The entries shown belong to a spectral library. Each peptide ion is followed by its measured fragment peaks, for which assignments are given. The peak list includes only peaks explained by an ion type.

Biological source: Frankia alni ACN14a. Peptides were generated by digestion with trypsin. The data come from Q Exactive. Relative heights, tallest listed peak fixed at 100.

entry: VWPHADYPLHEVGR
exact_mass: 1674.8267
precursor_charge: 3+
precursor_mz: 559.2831
peaks:
- {mz: 136.076, intensity: 16, assignment: "immonium Y"}
- {mz: 159.092, intensity: 20, assignment: "immonium W"}
- {mz: 175.119, intensity: 10, assignment: "y1"}
- {mz: 181.108, intensity: 7, assignment: "int HA-CO"}
- {mz: 207.124, intensity: 21, assignment: "int PH-CO"}
- {mz: 209.103, intensity: 18, assignment: "int HA"}
- {mz: 232.141, intensity: 10, assignment: "y2"}
- {mz: 235.119, intensity: 100, assignment: "int PH"}
- {mz: 258.160, intensity: 43, assignment: "a2"}
- {mz: 267.109, intensity: 3, assignment: "int HE"}
- {mz: 286.156, intensity: 25, assignment: "b2"}
- {mz: 299.159, intensity: 45, assignment: "y5 2+"}
- {mz: 306.156, intensity: 8, assignment: "int PHA"}
- {mz: 324.130, intensity: 14, assignment: "int HAD"}
- {mz: 331.209, intensity: 25, assignment: "y3"}
- {mz: 404.228, intensity: 32, assignment: "y7 2+"}
- {mz: 421.184, intensity: 25, assignment: "int PHAD"}
- {mz: 431.883, intensity: 57, assignment: "y11 3+"}
- {mz: 460.252, intensity: 44, assignment: "y4"}
- {mz: 464.234, intensity: 39, assignment: "y12 3+"}
- {mz: 477.249, intensity: 4, assignment: "y8-NH3 2+"}
- {mz: 485.759, intensity: 34, assignment: "y8 2+"}
- {mz: 487.191, intensity: 10, assignment: "int HADY"}
- {mz: 543.271, intensity: 3, assignment: "y9 2+"}
- {mz: 578.791, intensity: 29, assignment: "y10 2+"}
- {mz: 580.288, intensity: 3, assignment: "y5-NH3"}
- {mz: 584.247, intensity: 24, assignment: "int PHADY"}
- {mz: 597.311, intensity: 53, assignment: "y5"}
- {mz: 638.812, intensity: 5, assignment: "y11-NH3 2+"}
- {mz: 647.321, intensity: 47, assignment: "y11 2+"}
- {mz: 686.843, intensity: 7, assignment: "y12-H2O 2+"}
- {mz: 695.848, intensity: 25, assignment: "y12 2+"}
- {mz: 710.398, intensity: 15, assignment: "y6"}
- {mz: 807.447, intensity: 52, assignment: "y7"}
- {mz: 869.396, intensity: 5, assignment: "b7"}
- {mz: 970.511, intensity: 33, assignment: "y8"}
- {mz: 1085.536, intensity: 25, assignment: "y9"}
- {mz: 1156.575, intensity: 41, assignment: "y10"}
- {mz: 1293.623, intensity: 3, assignment: "y11"}
Match probability: 0.98

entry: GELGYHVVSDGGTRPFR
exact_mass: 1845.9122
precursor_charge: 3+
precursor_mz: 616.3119
peaks:
- {mz: 136.076, intensity: 9, assignment: "immonium Y"}
- {mz: 159.077, intensity: 18, assignment: "a2"}
- {mz: 175.119, intensity: 18, assignment: "y1"}
- {mz: 187.072, intensity: 31, assignment: "b2"}
- {mz: 209.140, intensity: 13, assignment: "int HV-CO"}
- {mz: 237.135, intensity: 14, assignment: "int HV"}
- {mz: 300.156, intensity: 6, assignment: "b3"}
- {mz: 301.128, intensity: 8, assignment: "int YH"}
- {mz: 357.177, intensity: 9, assignment: "b4"}
- {mz: 358.149, intensity: 14, assignment: "int GYH"}
- {mz: 395.720, intensity: 100, assignment: "y7 2+"}
- {mz: 400.195, intensity: 4, assignment: "int YHV"}
- {mz: 419.242, intensity: 13, assignment: "y3"}
- {mz: 457.218, intensity: 7, assignment: "int GYHV"}
- {mz: 471.235, intensity: 4, assignment: "int LGYH"}
- {mz: 496.749, intensity: 16, assignment: "y9 2+"}
- {mz: 516.595, intensity: 21, assignment: "y14 3+"}
- {mz: 546.284, intensity: 65, assignment: "y10 2+"}
- {mz: 554.290, intensity: 33, assignment: "y15 3+"}
- {mz: 595.818, intensity: 80, assignment: "y11 2+"}
- {mz: 610.311, intensity: 7, assignment: "p-H2O 3+"}
- {mz: 629.303, intensity: 7, assignment: "a6"}
- {mz: 655.348, intensity: 5, assignment: "y12-H2O 2+"}
- {mz: 655.837, intensity: 7, assignment: "y12-NH3 2+"}
- {mz: 657.299, intensity: 12, assignment: "b6"}
- {mz: 664.348, intensity: 68, assignment: "y12 2+"}
- {mz: 728.374, intensity: 5, assignment: "a7"}
- {mz: 745.880, intensity: 18, assignment: "y13 2+"}
- {mz: 756.369, intensity: 9, assignment: "b7"}
- {mz: 765.884, intensity: 5, assignment: "y14-NH3 2+"}
- {mz: 773.409, intensity: 5, assignment: "y7-NH3"}
- {mz: 774.391, intensity: 58, assignment: "y14 2+"}
- {mz: 790.434, intensity: 15, assignment: "y7"}
- {mz: 822.418, intensity: 4, assignment: "y15-NH3 2+"}
- {mz: 830.932, intensity: 21, assignment: "y15 2+"}
- {mz: 855.430, intensity: 4, assignment: "b8"}
- {mz: 888.433, intensity: 4, assignment: "y8-NH3"}
- {mz: 975.469, intensity: 8, assignment: "y9-NH3"}
- {mz: 1057.499, intensity: 8, assignment: "b10"}
- {mz: 1074.540, intensity: 7, assignment: "y10-NH3"}
Match probability: 0.99